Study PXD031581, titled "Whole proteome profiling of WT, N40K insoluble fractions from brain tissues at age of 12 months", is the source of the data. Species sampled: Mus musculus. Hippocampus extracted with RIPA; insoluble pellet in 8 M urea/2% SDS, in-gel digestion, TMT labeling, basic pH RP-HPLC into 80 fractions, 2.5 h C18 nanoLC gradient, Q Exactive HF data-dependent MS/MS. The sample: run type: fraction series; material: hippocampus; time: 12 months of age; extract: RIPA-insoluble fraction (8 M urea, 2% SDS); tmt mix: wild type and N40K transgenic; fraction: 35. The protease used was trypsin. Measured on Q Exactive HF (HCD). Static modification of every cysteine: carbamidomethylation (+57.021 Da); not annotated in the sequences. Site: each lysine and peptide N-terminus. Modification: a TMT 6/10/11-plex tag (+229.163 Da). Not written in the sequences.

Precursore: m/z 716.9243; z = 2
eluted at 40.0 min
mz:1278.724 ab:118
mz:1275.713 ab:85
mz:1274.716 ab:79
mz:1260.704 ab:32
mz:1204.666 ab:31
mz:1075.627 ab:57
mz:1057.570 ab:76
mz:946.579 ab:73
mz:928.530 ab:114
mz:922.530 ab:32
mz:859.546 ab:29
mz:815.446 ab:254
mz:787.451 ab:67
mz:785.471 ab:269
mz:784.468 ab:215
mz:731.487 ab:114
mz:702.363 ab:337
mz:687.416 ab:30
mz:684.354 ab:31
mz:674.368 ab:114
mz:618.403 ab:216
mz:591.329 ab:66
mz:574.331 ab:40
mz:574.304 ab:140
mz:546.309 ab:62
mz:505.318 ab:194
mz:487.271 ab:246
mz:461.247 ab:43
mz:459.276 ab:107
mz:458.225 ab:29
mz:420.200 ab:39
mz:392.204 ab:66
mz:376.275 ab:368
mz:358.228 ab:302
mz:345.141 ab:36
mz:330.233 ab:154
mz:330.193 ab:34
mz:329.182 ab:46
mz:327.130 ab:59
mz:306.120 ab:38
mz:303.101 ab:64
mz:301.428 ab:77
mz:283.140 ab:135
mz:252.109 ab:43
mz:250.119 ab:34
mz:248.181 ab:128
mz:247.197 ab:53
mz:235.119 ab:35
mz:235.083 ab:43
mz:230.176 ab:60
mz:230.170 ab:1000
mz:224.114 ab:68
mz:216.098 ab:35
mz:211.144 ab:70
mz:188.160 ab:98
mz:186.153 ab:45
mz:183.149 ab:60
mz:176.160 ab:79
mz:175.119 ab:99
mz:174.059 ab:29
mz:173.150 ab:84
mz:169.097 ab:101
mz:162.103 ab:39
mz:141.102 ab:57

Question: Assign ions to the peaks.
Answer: 376.275 [y1] | 505.318 [y2] | 618.403 [y3] | 731.487 [y4] | 859.546 [y5] | 946.579 [y6] | 1075.627 [y7] | 358.228 [b1] | 487.271 [b2] | 574.304 [b3] | 702.363 [b4] | 815.446 [b5] | 928.530 [b6] | 1057.570 [b7] | 684.354 [b4-H2O] | 330.233 [a1] | 459.276 [a2] | 546.309 [a3] | 674.368 [a4] | 787.451 [a5] | 216.098 [int SQ] | 327.130 [int ESQ-H2O] | 329.182 [int SQL] | 345.141 [int ESQ] | 458.225 [int ESQL] | 230.170 [tag ion]

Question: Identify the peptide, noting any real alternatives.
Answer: QESQLLEK
Certainty: confident

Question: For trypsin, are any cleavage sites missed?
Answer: No missed sites.